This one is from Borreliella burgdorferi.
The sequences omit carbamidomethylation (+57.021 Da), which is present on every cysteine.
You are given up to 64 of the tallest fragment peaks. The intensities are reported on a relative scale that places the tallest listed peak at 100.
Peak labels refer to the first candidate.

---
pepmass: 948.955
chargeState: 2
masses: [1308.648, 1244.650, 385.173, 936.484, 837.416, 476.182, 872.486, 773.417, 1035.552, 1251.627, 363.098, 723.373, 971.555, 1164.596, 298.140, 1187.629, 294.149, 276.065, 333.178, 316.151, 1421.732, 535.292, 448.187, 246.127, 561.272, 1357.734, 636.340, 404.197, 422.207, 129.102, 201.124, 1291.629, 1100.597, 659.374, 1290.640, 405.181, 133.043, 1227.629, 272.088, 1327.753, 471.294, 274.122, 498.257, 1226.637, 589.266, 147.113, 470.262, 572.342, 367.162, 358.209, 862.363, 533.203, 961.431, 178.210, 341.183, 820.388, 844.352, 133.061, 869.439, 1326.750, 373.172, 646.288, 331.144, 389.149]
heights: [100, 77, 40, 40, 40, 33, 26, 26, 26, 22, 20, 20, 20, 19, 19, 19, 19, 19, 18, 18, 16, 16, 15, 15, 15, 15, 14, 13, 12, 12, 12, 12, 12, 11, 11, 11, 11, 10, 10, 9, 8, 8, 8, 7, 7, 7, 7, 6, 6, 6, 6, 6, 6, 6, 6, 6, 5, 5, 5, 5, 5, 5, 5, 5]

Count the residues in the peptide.
17 residues.

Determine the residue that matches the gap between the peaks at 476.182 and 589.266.
Observed 113.084, residue mass 113.084, matched to leucine or isoleucine (L/I).

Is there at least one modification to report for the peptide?
Yes, the peptide bears oxidation on M16.

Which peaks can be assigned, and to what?
y1-H2O 129.102; imm(C(cam)) 133.043; y1 147.113; b2 201.124; int(CI-CO) 246.127; int(CI) 274.122; int(DC) 276.065; y2 294.149; b3-H2O 298.140; b3 316.151; int(CIG) 331.144; y3-CH4SO 358.209; int(SDC) 363.098; int(GSEV) 373.172; int(DCI) 389.149; y3-H2O 404.197; y3-NH3 405.181; y3 422.207; a4 448.187; y4-CH4SO 471.294; b4 476.182; y4 535.292; a5 561.272; y5-CH4SO 572.342; b5 589.266; y5 636.340; b6 646.288; y6-CH4SO 659.374; y6 723.373; y7-CH4SO 773.417; y7-NH3 820.388; y7 837.416; b8-H2O 844.352; b8 862.363; y8-CH4SO 872.486; y8 936.484; b9 961.431; y9-CH4SO 971.555; y9 1035.552; y10-CH4SO 1100.597; y10 1164.596; y11-CH4SO 1187.629; y12-CH4SO 1244.650; y11 1251.627; y12-H2O 1290.640; y12-NH3 1291.629; y12 1308.648; y13-CH4SO 1357.734; y13 1421.732

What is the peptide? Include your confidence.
{"LSDCIGSEVVNSTLQM[Oxidation]K": "99%"}

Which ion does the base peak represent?
Ion: y12. m/z: 1308.648. Corresponds to the last 12 residues (GSEVVNSTLQMK), charge 1+.